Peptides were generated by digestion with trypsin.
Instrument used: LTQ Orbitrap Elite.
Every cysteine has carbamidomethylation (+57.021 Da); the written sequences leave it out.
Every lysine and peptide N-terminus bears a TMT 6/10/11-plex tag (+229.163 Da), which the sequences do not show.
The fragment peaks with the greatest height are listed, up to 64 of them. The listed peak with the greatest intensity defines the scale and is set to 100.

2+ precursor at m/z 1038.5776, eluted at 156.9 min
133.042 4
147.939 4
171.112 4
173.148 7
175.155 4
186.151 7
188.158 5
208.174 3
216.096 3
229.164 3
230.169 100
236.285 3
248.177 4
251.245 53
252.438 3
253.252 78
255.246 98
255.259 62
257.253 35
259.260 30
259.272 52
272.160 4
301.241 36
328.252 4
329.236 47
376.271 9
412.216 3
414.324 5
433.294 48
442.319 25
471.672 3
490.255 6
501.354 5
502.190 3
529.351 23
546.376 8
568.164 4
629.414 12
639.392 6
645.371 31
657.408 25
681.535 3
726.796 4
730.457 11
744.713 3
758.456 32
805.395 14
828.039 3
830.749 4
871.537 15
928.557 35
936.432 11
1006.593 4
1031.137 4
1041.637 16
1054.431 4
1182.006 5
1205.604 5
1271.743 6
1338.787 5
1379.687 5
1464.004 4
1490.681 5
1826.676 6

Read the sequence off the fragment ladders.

In neutral form, the 2+ precursor at m/z 1038.5776 has a mass of 2075.141 Da.

Take water plus a proton (19.018) as the start and read the y series from the C-terminus:
y1 376.271: +357.253 = K(+229.16)
y2 433.294: +57.023 = G
y4 645.371: +212.077 = maybe D + P; order not shown
y5 805.395: +160.024 = C(+57.02)
y6 936.432: +131.037 = M
y? 1205.604: +269.172 = maybe L/I + R; order not shown
Last y ion to MH+: 870.54 = residues not identified by this step

Reading the b ions from the N-terminus, with a proton (1.007) as the start:
b1 329.236: +328.229 = V with the terminal +229.16
b2 442.319: +113.083 = L/I
b3 529.351: +87.032 = S
b4 657.408: +128.057 = Q
b5 758.456: +101.048 = T
b6 871.537: +113.081 = L/I
b7 928.557: +57.020 = G
b8 1041.637: +113.080 = L/I
b10 1271.743: +230.106 = maybe E + T, or M + V; order not shown

Joining the ladders at b 1041.637 and y 936.432: 99.09 = V

What the steps support is VLSQTLGLVMC<212.077>GK; they leave the rest open. Read L as L or I.

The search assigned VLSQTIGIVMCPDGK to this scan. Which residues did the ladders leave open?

212.077 Da is PD, whose residues add up to 212.080.
Peptide mass: 2075.152 Da (calculated).

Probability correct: 99%
Annotation:
  133.04 immonium C(cam)
  230.17 intact tag
  272.16 int. TIG
  301.24 a(1)
  329.24 b(1)
  376.27 y(1)
  414.32 a(2)
  433.29 y(2)
  442.32 b(2)
  501.35 a(3)
  529.35 b(3)
  629.41 a(4)
  639.39 b(4)-18
  645.37 y(4)
  657.41 b(4)
  730.46 a(5)
  758.46 b(5)
  805.40 y(5)
  871.54 b(6)
  928.56 b(7)
  936.43 y(6)
  1041.64 b(8)
  1205.60 y(9)
  1271.74 b(10)